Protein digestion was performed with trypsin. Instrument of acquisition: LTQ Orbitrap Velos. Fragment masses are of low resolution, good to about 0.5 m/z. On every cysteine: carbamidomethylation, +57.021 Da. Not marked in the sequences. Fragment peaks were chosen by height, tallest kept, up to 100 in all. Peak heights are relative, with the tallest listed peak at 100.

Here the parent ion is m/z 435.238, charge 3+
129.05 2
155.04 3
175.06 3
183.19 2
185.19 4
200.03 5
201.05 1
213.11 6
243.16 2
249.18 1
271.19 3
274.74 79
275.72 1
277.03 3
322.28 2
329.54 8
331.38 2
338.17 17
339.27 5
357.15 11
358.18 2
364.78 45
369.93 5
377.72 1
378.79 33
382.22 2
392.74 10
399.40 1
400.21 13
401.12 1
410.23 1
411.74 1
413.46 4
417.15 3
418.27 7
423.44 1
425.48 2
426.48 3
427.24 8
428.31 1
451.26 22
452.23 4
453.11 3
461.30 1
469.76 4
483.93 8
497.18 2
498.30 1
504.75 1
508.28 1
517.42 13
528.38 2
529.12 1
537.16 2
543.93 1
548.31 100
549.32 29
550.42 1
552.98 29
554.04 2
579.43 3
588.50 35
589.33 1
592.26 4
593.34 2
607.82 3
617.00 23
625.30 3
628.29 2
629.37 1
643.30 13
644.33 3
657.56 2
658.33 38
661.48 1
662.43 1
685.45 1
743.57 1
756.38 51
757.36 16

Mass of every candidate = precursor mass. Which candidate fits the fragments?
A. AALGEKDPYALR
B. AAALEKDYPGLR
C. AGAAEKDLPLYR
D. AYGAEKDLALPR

Candidate C. The counts of b and y ions that match are 4 for A, 3 for B, 23 for C and 2 for D.

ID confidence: 99%
Matched peaks:
m/z 175.06: y1
m/z 338.17: y2
m/z 451.26: y3
m/z 548.31: y4
m/z 274.74: y4++
m/z 517.42: y8++
m/z 552.98: y9++
m/z 588.50: y10++
m/z 392.74: y10+++
m/z 617.00: y11++
m/z 129.05: b2
m/z 200.03: b3
m/z 271.19: b4
m/z 400.21: b5
m/z 528.38: b6
m/z 643.30: b7
m/z 756.38: b8
m/z 378.79: b8++
m/z 427.24: b9++
m/z 483.93: b10++
m/z 625.30: b7-H2O
m/z 401.12: b5 isotope
m/z 452.23: y3 isotope
m/z 549.32: y4 isotope
m/z 757.36: b8 isotope